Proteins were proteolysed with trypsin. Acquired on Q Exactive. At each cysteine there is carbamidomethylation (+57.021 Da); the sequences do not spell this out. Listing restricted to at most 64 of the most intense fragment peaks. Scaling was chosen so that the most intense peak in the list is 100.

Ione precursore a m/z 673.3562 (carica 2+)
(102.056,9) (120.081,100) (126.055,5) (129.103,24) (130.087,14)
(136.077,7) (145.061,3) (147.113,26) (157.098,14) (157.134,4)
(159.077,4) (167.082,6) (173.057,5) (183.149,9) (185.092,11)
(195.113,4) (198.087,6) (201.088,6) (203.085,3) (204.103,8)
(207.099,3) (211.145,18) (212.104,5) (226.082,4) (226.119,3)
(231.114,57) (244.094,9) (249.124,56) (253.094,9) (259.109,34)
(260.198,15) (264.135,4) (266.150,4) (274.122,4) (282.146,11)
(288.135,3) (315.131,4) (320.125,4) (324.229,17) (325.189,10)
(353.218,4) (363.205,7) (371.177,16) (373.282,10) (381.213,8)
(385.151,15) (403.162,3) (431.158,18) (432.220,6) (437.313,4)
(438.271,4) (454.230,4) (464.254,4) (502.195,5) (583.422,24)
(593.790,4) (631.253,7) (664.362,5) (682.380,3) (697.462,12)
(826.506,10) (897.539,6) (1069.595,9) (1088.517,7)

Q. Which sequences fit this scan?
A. EFGDAENPLLLK 0.99

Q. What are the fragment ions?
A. 147.11: y1 +K, 260.20: y2 +L, 373.28: y3 +L, 583.42: y5 +PL, 697.46: y6 +N, 826.51: y7 +E, 897.54: y8 +A, 1069.60: y10 +GD, 129.10: y1-H2O, 130.09: y1-NH3, 259.11: b2-H2O, 431.16: b4-H2O, 502.20: b5-H2O, 102.06: a1, 249.12: a2, 145.06: int GD-CO, 173.06: int GD, 183.15: int PL-CO, 201.09: int AE, 211.15: int PL, 212.10: int NP, 226.08: int EN-H2O, 244.09: int EN, 315.13: int AEN, 320.13: int FGD, 324.23: int PLL, 325.19: int NPL, 437.31: int PLLL, 438.27: int NPLL, 454.23: int ENPL, 120.08: Imm-F

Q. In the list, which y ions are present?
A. y1, y2, y3, y5, y6, y7, y8 and y10.

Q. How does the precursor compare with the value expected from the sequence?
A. Taking 673.3535 as the calculated m/z, the error equals +3.9 ppm.